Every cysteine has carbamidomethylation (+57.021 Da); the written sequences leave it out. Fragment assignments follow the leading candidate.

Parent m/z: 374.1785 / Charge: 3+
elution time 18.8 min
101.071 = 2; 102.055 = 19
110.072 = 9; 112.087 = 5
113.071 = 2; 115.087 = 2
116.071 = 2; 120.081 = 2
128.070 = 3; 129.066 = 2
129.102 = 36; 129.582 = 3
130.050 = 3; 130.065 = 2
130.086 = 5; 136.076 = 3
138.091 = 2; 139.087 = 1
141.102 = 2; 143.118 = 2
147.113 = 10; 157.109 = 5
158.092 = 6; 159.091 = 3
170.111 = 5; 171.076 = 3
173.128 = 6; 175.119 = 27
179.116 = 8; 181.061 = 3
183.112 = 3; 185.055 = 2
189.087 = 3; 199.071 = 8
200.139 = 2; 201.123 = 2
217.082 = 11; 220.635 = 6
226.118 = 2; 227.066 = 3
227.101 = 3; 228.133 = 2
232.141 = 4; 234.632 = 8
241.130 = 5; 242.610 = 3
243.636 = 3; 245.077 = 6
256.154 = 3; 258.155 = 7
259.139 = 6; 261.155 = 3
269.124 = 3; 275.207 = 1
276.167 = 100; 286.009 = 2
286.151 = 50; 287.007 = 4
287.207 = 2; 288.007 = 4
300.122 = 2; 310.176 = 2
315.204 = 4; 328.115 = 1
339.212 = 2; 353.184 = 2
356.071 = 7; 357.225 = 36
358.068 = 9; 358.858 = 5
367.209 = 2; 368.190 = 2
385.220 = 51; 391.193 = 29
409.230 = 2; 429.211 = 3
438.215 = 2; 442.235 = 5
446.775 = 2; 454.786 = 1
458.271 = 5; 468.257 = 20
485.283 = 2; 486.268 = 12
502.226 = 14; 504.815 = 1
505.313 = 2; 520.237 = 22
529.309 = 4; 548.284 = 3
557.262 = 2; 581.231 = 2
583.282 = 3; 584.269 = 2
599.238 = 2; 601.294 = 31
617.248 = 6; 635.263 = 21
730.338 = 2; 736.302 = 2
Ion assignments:
m/z 175.119: y1 +R
m/z 276.167: y2 +T
m/z 391.193: y3 +D
m/z 520.237: y4 +E
m/z 635.263: y5 +D
m/z 286.151: b2 +RE
m/z 385.220: b3 +V
m/z 486.268: b4 +T
m/z 243.636: b4++
m/z 601.294: b5 +D
m/z 730.338: b6 +E
m/z 157.109: y1-H2O
m/z 158.092: y1-NH3
m/z 259.139: y2-NH3
m/z 129.582: y2-H2O++
m/z 502.226: y4-H2O
m/z 617.248: y5-H2O
m/z 269.124: b2-NH3
m/z 367.209: b3-H2O
m/z 368.190: b3-NH3
m/z 468.257: b4-H2O
m/z 234.632: b4-H2O++
m/z 583.282: b5-H2O
m/z 584.269: b5-NH3
m/z 258.155: a2
m/z 357.225: a3
m/z 458.271: a4
m/z 173.128: int VT-CO
m/z 183.112: int VT-H2O
m/z 189.087: int TD-CO
m/z 199.071: int TD-H2O
m/z 201.123: int VT
m/z 217.082: int TD
m/z 227.066: int DE-H2O
m/z 245.077: int DE
m/z 102.055: immonium E
m/z 112.087: immonium R-NH3
Candidate sequences:
1. REVTDEDTR | very strong
Molecular formula: C43H73N15O20
Cleavages seen: 7 of 8
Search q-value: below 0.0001
From protein: Transient receptor potential cation channel subfamily V member 4 (Trpv4, Q9EPK8)
Location: 392-400
Taxon: Mus musculus

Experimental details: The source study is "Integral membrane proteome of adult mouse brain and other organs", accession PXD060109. The biological material was derived from Mus musculus. Sample conditions: genotype: wild type; material: kidney; extract: integral membrane fraction (carbonate-extracted); time: adult. Digestion of the proteins employed trypsin.